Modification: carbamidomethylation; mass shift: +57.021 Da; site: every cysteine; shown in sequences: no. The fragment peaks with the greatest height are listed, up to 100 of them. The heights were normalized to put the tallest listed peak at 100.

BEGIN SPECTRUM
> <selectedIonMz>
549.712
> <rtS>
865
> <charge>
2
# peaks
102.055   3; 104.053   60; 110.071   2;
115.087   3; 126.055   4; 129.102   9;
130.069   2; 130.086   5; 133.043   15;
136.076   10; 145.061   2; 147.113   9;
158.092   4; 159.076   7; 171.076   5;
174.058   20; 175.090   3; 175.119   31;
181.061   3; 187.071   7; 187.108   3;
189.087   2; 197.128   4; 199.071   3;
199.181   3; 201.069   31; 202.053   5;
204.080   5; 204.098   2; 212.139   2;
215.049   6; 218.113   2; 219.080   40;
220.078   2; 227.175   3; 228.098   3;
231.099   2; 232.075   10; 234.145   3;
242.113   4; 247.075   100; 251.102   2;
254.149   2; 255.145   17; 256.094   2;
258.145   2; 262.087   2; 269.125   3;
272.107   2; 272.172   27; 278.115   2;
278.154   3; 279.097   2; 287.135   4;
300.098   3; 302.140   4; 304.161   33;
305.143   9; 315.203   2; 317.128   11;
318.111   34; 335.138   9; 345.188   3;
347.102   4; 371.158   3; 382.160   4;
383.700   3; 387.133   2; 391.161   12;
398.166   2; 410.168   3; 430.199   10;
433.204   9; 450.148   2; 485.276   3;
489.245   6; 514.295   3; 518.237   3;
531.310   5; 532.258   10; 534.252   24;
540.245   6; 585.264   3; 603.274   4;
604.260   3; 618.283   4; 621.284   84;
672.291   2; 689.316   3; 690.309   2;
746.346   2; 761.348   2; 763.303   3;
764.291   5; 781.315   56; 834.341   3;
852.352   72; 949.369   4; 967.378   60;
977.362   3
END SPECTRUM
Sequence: MDACSTEER
Certainty: 99%
Mods: only the fixed ones
Calculated mass: 1097.4118 Da
Explained intensity: 68%
Cleavages seen: 8 of 8
Protein: Secretagogin (SCGN, O76038)
Residues: 190-198
Organism: Homo sapiens
Neutral mass: 1097.409 Da
Peaks accounted for: 102.06 imm E; 104.05 imm M; 133.04 imm C(cam); 158.09 y1-NH3; 159.08 int. DA-CO; 171.08 int. ST-H2O; 175.12 y1; 187.07 int. DA; 189.09 int. ST; 204.08 int. AC-CO; 219.08 a2; 231.10 int. TE; 232.08 int. AC; 247.08 b2; 287.14 y2-NH3; 300.10 b3-H2O; 302.14 y5-H2O++; 304.16 y2; 318.11 b3; 347.10 int. DAC; 382.16 y6-H2O++; 391.16 y6++; 433.20 y3; 534.25 y4; 603.27 y5-H2O; 604.26 y5-NH3; 621.28 y5; 763.30 y6-H2O; 764.29 y6-NH3; 781.32 y6; 834.34 y7-H2O; 852.35 y7; 949.37 y8-H2O; 967.38 y8

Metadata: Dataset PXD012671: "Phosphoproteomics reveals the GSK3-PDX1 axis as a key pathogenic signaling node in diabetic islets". The study covers Homo sapiens and Mus musculus. Sample conditions: material: pancreatic islets. Cleaved with trypsin. The fragmentation method was HCD, and the measurements were made on Q Exactive.